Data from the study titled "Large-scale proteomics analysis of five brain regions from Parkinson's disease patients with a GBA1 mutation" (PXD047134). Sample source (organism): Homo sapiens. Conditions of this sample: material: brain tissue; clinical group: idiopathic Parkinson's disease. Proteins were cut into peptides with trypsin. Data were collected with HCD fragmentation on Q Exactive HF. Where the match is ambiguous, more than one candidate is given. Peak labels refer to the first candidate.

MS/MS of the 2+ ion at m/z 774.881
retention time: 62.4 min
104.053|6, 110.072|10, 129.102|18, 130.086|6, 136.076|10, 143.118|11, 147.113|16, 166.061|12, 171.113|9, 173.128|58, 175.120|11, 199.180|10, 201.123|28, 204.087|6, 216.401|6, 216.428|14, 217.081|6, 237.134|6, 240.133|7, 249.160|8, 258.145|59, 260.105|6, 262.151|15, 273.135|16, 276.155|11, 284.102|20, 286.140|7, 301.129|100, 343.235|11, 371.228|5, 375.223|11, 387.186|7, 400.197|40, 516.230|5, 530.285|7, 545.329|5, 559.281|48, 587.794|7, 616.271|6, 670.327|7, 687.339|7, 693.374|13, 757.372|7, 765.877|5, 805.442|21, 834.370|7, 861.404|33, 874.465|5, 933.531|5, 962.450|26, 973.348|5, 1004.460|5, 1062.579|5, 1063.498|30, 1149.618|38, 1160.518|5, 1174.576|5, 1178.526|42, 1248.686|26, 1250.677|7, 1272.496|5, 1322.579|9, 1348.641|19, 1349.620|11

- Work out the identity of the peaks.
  {"258.145": "b3", "173.128": "a2", "559.281": "y5", "1178.526": "y11", "861.404": "y8", "1063.498": "y10", "201.123": "b2", "962.450": "y9", "1348.641": "y13", "262.151": "y2", "175.120": "y1", "143.118": "int IG-CO", "343.235": "a4", "171.113": "int IG", "286.140": "int GLD", "387.186": "int GLDT", "687.339": "y6", "240.133": "b3-H2O", "757.372": "b8-H2O", "217.081": "int DT", "1160.518": "y11-H2O", "765.877": "parent-H2O++", "371.228": "b4"}

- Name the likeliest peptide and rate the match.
  SIGLDTTSSQPAESR
ID confidence: confident
Another precursor seems to contribute: YHVSEKPYGIVEK [z=2] - y1 147.113, y2 276.155, b2 301.129, y3 375.223, b3 400.197, y5 545.329, b5 616.271, y7 805.442, y9 1062.579, y10 1149.618, y11 1248.686